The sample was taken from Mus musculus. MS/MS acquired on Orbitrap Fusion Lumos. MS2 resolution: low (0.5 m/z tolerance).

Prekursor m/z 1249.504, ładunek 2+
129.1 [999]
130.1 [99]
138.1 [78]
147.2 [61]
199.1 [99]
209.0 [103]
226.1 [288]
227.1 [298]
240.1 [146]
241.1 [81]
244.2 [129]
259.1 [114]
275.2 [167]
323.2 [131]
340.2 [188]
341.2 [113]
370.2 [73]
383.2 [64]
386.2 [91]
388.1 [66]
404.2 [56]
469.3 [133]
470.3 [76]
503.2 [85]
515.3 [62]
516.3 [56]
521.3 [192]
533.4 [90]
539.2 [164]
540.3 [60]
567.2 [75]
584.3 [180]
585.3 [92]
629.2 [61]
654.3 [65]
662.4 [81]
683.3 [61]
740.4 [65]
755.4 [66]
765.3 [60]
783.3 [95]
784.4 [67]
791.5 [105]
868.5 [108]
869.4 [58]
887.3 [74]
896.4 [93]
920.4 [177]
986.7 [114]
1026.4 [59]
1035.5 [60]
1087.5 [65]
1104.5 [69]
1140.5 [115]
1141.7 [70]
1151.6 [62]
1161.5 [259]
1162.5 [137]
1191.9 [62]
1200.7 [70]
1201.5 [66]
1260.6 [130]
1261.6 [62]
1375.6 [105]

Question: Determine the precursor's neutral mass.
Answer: Neutral mass: 2496.993 Da; formula: (m/z − 1.00728) × 2.

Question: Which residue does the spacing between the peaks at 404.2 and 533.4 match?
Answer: A gap of 129.2 fits glutamate (E), residue mass 129.0.

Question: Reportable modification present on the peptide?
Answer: Yes, specifically dehydration on the N-terminus and phosphorylation on S13.

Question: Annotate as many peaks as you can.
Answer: 147.2 (y1), 275.2 (y2), 404.2 (y3), 533.4 (y4), 662.4 (y5), 791.5 (y6), 920.4 (y7), 1035.5 (y8), 199.1 (b2), 654.3 (b6), 783.3 (b7), 896.4 (b8), 1140.5 (b10), 129.1 (y1-H2O), 386.2 (y3-H2O), 515.3 (y4-H2O), 1104.5 (y9-H3PO4), 1161.5 (y10-H3PO4), 1260.6 (y11-H3PO4), 1375.6 (y12-H3PO4), 986.7 (y17-H3PO4^2+), 539.2 (b5-H2O), 765.3 (b7-H2O), 683.3 (b13-H3PO4^2+), 755.4 (a7), 868.5 (a8), 1141.7 (b10 isotope), 1162.5 (y10-H3PO4 isotope), 1261.6 (y11-H3PO4 isotope)

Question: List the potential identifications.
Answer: (-18.01)-ESDDKPEIEDVGS(+79.97)DEEEEEKK
Match probability: 0.98

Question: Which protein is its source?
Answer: Heat shock protein HSP 90-alpha (Hsp90aa1, P07901), residues 251 to 271.

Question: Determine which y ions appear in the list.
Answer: y1, y2, y3, y4, y5, y6, y7 and y8.

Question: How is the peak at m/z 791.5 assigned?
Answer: The ion y6 gives the peak at m/z 791.5; it corresponds to the last 6 residues (EEEEKK), charge 1+.